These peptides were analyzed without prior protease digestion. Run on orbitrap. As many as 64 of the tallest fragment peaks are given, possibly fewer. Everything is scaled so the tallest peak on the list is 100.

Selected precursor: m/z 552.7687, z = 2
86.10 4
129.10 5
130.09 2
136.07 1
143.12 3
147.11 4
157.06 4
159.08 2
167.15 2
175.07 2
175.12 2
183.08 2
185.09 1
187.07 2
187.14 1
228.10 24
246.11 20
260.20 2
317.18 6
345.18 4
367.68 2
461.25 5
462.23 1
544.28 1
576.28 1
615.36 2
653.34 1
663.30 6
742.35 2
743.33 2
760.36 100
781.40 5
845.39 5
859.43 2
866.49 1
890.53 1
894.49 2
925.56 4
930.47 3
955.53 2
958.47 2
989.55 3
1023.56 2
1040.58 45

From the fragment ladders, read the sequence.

Precursor neutral mass is 1103.523 Da (m/z 552.7687, charge state 2+).

The y ions, taken from the C-terminus, build up from water plus a proton (19.018):
y1 175.12: +156.10 = R
y ion 461.25: +286.13 = an unresolved gap
y ion 576.28: +115.03 = D
y ion 663.30: +87.02 = S
y ion 760.36: +97.06 = P
y ion 859.43: +99.07 = V
y ion 930.47: +71.04 = A
From the final y ion to the full peptide (MH+): 174.06 = a gap (could be A + C, or S + S, in either order)

b series, read from the N-terminus, beginning at a proton (1.007):
b2 175.07: +174.06 = a gap (could be A + C, or S + S, in either order)
b3 246.11: +71.04 = A
b4 345.18: +99.07 = V

From these steps alone: [174.06 Da]AVPSD[286.13 Da]R.

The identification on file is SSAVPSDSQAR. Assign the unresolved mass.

Gap 174.06 -> SS (174.064)
Gap 286.13 -> SQA (286.128)
Total: 1103.521 Da calculated, 1103.523 Da from the precursor.

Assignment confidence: very high, 99%
Ion assignments:
ion	m/z
y7	760.36
b3-H2O	228.10
b3	246.11
a4	317.18
y6	663.30
y4	461.25
b4	345.18
b2-H2O	157.06
y9	930.47
y7-NH3	743.33
y8	859.43
y1	175.12
b2	175.07
internal-SA	159.08
y7-H2O	742.35
y5	576.28
internal-PS	185.09